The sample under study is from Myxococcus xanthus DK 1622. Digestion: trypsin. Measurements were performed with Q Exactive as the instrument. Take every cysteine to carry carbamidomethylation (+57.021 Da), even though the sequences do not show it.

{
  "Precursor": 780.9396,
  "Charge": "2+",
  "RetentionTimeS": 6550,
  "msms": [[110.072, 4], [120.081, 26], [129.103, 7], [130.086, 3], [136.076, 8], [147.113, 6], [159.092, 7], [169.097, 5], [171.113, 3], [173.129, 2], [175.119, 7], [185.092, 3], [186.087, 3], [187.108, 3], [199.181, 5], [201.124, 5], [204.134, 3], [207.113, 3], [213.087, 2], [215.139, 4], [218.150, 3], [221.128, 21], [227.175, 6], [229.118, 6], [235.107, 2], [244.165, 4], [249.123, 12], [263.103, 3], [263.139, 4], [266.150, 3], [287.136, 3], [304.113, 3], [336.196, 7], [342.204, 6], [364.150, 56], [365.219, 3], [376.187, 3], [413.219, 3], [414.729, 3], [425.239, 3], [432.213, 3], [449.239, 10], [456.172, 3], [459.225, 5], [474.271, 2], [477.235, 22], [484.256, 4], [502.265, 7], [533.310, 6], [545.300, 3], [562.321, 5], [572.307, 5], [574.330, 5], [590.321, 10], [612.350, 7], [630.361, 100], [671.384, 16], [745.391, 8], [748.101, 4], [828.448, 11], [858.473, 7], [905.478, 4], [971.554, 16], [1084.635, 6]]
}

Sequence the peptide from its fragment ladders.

Precursor (2+) at m/z 780.9396: neutral mass 1559.865 Da.

y series (read from the C-terminus; start 19.018, water plus a proton):
y1 147.113: +128.095 = K
y2 218.150: +71.037 = A
y3 365.219: +147.069 = F
y5 533.310: +168.091 = perhaps A + P (order unknown)
y6 630.361: +97.051 = P
y7 745.391: +115.030 = D
y8 858.473: +113.082 = L/I
y9 971.554: +113.081 = L/I
y10 1084.635: +113.081 = L/I
End of the y ladder to MH+: 476.24 = an unread stretch

b series, N-terminal residue first, counted from a proton (1.007):
b2 249.123: +248.116 = perhaps F + T (order unknown)
b3 364.150: +115.027 = D
b4 477.235: +113.085 = L/I
b5 590.321: +113.086 = L/I

So far the sequence reads [gap 248.116]DLLLLDP[gap 168.091]FAK, with masses in place of the unread parts. Mass does not tell L from I, so L stands for either.

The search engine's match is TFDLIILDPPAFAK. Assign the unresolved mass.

The gap of 248.116 is TF, calculated 248.116.
The gap of 168.091 is PA, calculated 168.090.
The peptide's calculated mass is 1559.860 Da.

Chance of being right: 99%
Assigned peaks: 630.361 [y6]; 364.150 [b3]; 120.081 [F immonium]; 477.235 [b4]; 221.128 [a2]; 971.554 [y9]; 249.123 [b2]; 590.321 [b5]; 449.239 [a4]; 745.391 [y7]; 858.473 [y8]; 129.103 [y1-H2O]; 227.175 [int. LI]; 1084.635 [y10]; 533.310 [y5]; 229.118 [int. DL]; 147.113 [y1]; 342.204 [int. DLI]; 199.181 [int. LI-CO]; 459.225 [b4-H2O]; 169.097 [int. PA]; 201.124 [y2-NH3]; 572.307 [b5-H2O]; 562.321 [a5]; 484.256 [int. PPAFA]; 413.219 [int. PPAF]; 218.150 [y2]; 376.187 [int. FDL]; 185.092 [int. DP-CO]; 130.086 [y1-NH3]; 365.219 [y3]; 263.103 [int. FD]; 266.150 [int. PPA]; 213.087 [int. DP]; 235.107 [int. FD-CO]